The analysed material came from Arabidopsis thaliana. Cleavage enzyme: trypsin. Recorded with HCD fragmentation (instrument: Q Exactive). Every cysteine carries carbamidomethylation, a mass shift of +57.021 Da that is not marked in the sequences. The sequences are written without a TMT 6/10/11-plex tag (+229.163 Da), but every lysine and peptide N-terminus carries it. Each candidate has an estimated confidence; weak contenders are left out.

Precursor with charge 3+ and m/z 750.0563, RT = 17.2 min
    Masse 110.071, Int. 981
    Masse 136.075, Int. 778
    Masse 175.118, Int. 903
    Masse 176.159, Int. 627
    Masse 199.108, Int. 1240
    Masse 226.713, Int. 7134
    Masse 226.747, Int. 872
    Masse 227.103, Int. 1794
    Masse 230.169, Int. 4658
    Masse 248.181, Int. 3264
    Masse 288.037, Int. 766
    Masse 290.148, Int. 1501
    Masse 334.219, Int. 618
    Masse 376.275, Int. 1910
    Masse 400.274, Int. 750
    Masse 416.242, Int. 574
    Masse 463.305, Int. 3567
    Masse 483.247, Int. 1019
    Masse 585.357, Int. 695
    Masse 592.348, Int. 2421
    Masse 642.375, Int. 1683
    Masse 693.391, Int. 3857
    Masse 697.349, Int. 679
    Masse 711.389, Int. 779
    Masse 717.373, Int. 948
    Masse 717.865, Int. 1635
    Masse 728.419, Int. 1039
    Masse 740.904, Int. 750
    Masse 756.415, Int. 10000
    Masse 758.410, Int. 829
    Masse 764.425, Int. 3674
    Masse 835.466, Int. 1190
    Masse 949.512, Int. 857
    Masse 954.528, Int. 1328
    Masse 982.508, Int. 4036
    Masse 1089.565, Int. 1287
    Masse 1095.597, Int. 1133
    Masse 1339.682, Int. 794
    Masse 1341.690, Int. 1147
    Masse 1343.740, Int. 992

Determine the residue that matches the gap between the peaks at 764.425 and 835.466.
Gap 71.041: alanine (A), residue mass 71.037.

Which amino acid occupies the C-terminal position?
It is lysine (K).

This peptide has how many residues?
19 residues.

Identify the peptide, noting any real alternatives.
GLGAGGNPEIGM[Oxidation]NAATESK
P(correct): 99%

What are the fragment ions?
756.415 b(7); 230.169 cleaved tag; 982.508 b(9); 693.391 y(4); 764.425 y(5); 463.305 y(2); 592.348 y(3); 376.275 y(1); 227.103 internal PE; 642.375 b(6); 954.528 a(9); 1089.565 y(9)-64; 199.108 internal PE-28; 835.466 y(6); 1095.597 b(10); 728.419 a(7); 949.512 y(7); 400.274 b(2); 585.357 b(5)

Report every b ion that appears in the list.
b2, b5, b6, b7, b9 and b10.